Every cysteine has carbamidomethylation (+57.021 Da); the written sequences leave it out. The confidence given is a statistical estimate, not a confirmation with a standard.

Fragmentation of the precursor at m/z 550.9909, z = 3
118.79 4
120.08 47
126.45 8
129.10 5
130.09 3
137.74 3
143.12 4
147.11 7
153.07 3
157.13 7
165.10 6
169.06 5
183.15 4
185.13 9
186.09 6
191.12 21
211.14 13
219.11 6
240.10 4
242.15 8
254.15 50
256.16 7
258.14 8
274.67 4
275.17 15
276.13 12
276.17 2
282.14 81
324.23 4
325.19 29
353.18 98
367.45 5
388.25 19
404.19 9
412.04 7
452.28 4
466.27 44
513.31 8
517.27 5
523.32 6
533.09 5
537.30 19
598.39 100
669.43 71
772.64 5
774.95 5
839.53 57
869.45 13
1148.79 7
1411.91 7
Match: (pyro)-QGIALAFQGIAPLLQK
How sure: near certain, 99%
Modified residues: cyclisation to pyroglutamate on the N-terminus
Formula: C78H127N19O20
Intensity explained: 88%
Backbone bonds with an ion: 12 of 15
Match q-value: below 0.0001
Protein: eIF-2-alpha kinase activator GCN1 (SMACR_07644, A0A8S8ZWV6)
Residues: 1228-1243
Protein's organism: Sordaria macrospora
Residues whose order the peaks leave open: Q1-G2, F7-Q8, P12-L13
Fragment matches:
- Imm-F, 120.08
- y1-H2O, 129.10
- y1-NH3, 130.09
- y1, 147.11
- internal-IA-CO, 157.13
- b2, 169.06
- internal-PL-CO, 183.15
- internal-IA, 185.13
- internal-AF-CO, 191.12
- internal-PL, 211.14
- internal-AF, 219.11
- internal-LQ, 242.15
- a3, 254.15
- internal-ALA, 256.16
- y2-NH3, 258.14
- y2, 275.17
- internal-FQ, 276.13
- b3, 282.14
- internal-PLL, 324.23
- a4, 325.19
- b4, 353.18
- y3, 388.25
- internal-AFQG, 404.19
- internal-PLLQ, 452.28
- b5, 466.27
- b6, 537.30
- y5, 598.39
- y6, 669.43
- y8, 839.53
- b9, 869.45

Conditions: Sample origin: Sordaria macrospora. The sample: strain: R19027 (wild type); genotype: wild type; genome: PRJNA391581; material: mycelium; time: 7 days; medium: BMM liquid medium; method: trypsin digestion, pH 8. The enzyme used for digestion was trypsin.